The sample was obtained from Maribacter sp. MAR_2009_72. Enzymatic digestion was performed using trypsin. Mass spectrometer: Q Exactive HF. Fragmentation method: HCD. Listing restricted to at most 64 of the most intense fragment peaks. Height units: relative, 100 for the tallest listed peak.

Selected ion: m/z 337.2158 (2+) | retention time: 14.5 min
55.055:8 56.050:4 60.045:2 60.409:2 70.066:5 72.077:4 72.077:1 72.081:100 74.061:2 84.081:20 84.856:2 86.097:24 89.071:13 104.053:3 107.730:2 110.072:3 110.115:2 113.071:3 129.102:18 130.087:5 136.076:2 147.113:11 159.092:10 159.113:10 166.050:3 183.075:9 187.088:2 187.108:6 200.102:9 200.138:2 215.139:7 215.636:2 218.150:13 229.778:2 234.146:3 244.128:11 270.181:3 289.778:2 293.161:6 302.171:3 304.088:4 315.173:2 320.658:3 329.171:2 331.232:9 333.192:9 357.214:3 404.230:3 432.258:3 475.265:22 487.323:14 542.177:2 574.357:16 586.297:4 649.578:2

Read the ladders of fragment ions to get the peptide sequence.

The precursor at m/z 337.2158, charge 2+, has a neutral mass of 672.417 Da.

y ladder (C-terminus first), start = water + proton (19.018):
y1 147.113: +128.095 = K
y2 218.150: +71.037 = A
y3 331.232: +113.082 = L/I
y? 487.323: +156.091 = a gap that could be R, or G + V
y? 574.357: +87.034 = S
Whole peptide (MH+) minus the last y ion: 99.07 = V

b ions in order from the N-terminus, measured from a proton (1.007):
b2 187.108: +186.101 = a gap that could be S + V
b3 244.128: +57.020 = G

The complement of y 331.232 lies 99.07 from b 244.128: V

The peptide assignment is VSGVIAK, for which the calculated mass is 672.417 Da. The ladders do not distinguish L from I.

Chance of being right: 99%
Annotation: {"V immonium": 72.081, "L/I immonium": 86.097, "K-NH3 immonium": 84.081, "y_1-H2O": 129.102, "y_6": 574.357, "y_5": 487.323, "y_2": 218.150, "b_3": 244.128, "y_1": 147.113, "a_2": 159.113, "y_3": 331.232, "b_2": 187.108, "y_1-NH3": 130.087, "internal GVI": 270.181, "internal SGVI": 357.214, "y_2-H2O": 200.138, "S immonium": 60.045}